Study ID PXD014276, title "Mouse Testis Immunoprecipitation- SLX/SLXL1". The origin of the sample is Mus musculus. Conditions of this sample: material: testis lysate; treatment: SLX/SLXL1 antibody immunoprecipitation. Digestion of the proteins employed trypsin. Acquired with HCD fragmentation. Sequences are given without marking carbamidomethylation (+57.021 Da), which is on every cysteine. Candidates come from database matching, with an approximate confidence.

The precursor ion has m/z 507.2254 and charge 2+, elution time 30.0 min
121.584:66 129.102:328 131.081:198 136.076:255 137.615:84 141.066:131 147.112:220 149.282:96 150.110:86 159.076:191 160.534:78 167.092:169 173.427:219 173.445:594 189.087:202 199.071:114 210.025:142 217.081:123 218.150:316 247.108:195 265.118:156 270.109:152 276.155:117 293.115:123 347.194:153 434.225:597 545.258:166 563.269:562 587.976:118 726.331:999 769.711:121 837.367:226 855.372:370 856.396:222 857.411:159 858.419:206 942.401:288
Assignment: ASEYESEAK, 0.99
Mods: none | Calculated monoisotopic mass: 1012.4349 Da | Mass error: +1.3 ppm | Explained intensity: 69% | Backbone bonds with an ion: 8 of 8 | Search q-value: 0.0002 | Source protein: HAUS augmin-like complex subunit 1 (Haus1, Q8BHX1) | Measured neutral mass: 1012.436 Da | Order not shown by the fragments: none
Matched peaks: [(129.102, "y1-H2O"), (131.081, "a2"), (136.076, "imm(Y)"), (141.066, "b2-H2O"), (147.112, "y1"), (159.076, "b2"), (189.087, "int. SE-CO"), (199.071, "int. SE-H2O"), (217.081, "int. SE"), (218.150, "y2"), (265.118, "int. EY-CO"), (270.109, "b3-H2O"), (293.115, "int. EY"), (347.194, "y3"), (434.225, "y4"), (545.258, "y5-H2O"), (563.269, "y5"), (726.331, "y6"), (837.367, "y7-H2O"), (855.372, "y7"), (942.401, "y8")]